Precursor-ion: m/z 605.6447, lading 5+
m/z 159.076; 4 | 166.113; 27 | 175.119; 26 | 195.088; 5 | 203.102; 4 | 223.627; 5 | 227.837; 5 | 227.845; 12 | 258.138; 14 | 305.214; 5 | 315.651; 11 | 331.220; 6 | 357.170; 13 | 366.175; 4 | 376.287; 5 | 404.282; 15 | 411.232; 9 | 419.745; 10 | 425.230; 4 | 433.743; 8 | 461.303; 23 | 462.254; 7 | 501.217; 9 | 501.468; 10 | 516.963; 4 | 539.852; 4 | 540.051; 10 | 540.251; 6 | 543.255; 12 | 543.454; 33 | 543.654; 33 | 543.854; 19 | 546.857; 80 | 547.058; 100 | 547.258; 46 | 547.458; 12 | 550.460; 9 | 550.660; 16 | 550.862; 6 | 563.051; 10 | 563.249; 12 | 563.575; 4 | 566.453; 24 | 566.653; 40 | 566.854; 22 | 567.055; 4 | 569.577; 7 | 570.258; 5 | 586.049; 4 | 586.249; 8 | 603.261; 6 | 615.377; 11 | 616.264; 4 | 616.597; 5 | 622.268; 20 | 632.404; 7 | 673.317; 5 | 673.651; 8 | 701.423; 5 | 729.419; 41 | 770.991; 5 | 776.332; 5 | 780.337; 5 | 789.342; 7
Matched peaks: y1 175.119, y2 331.220, y2++ 166.113, y3++ 223.627, b1 404.282, b2 461.303, b4 615.377, b5 729.419, b6++ 433.743, b7++ 462.254, y4-H3PO4++ 258.138, y5-H3PO4++ 315.651, y6-H3PO4++ 366.175, b6-NH3++ 425.230, a1 376.287, a5 701.423, precursor-H3PO4^5 586.049, cleaved tag 305.214, precursor-H3PO4^5 iso1 586.249
Sequences that fit:
1. (tmtpro)-VGPGNHGT(ph)EGSGGERHS(ph)DTDS(ph)DRR 0.30
2. (tmtpro)-VGPGNHGTEGS(ph)GGERHS(ph)DTDS(ph)DRR 0.30
3. (tmtpro)-VGPGNHGT(ph)EGS(ph)GGERHSDTDS(ph)DRR 0.15
4. (tmtpro)-VGPGNHGTEGSGGERHS(ph)DT(ph)DS(ph)DRR 0.10
Neutral mass: 3023.187 Da

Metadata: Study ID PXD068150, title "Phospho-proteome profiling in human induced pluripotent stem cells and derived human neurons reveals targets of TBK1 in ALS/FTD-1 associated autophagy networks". The sample originates from Homo sapiens. Sample conditions: method: TMTpro 18-plex, Orbitrap HCD MS2. Digestion protease: trypsin. Fragmentation was done with HCD.